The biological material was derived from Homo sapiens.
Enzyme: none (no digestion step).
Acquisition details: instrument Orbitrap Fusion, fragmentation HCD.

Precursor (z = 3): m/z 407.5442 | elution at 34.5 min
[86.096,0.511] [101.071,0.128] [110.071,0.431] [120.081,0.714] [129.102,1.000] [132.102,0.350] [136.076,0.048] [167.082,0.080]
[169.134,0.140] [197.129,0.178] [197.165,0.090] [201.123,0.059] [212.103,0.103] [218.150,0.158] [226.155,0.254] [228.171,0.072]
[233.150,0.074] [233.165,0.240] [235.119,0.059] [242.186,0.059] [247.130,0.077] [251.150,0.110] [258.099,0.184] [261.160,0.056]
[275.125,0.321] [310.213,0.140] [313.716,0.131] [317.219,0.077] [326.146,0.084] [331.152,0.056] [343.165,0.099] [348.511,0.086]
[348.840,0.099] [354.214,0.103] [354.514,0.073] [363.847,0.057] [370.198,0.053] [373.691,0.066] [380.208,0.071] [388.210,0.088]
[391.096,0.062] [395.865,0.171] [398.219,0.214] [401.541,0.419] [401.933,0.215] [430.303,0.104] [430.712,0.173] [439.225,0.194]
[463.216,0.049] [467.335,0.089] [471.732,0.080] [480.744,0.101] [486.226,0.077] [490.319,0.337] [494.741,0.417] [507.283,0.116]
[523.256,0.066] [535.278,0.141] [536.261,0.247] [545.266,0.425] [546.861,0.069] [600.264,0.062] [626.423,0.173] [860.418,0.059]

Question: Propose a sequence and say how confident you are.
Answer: FLHHPNNQTL - confident, 99%

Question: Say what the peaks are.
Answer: 120.081 immonium F; 86.096 immonium L/I; 110.071 immonium H; 545.266 b9²⁺; 401.541 parent-H2O³⁺; 494.741 b8²⁺; 132.102 y1; 275.125 HH internal; 536.261 b9-H2O²⁺; 233.165 a2; 398.219 b3; 430.712 b7²⁺; 535.278 b4; 101.071 immonium Q; 507.283 a4; 251.150 LH internal; 212.103 PN internal; 388.210 LHH internal; 326.146 PNN internal; 471.732 y8-H2O²⁺; 247.130 HH-CO internal; 486.226 b8-NH3²⁺; 233.150 y2; 380.208 b3-H2O; 373.691 b6²⁺; 860.418 b7; 235.119 HP internal; 261.160 b2
Apparently also in the isolation window: KLPKQPVIVKA [z=3] - 218.150 y2; 242.186 b2; 317.219 y3; 430.303 y4; 467.335 b4; 626.423 y6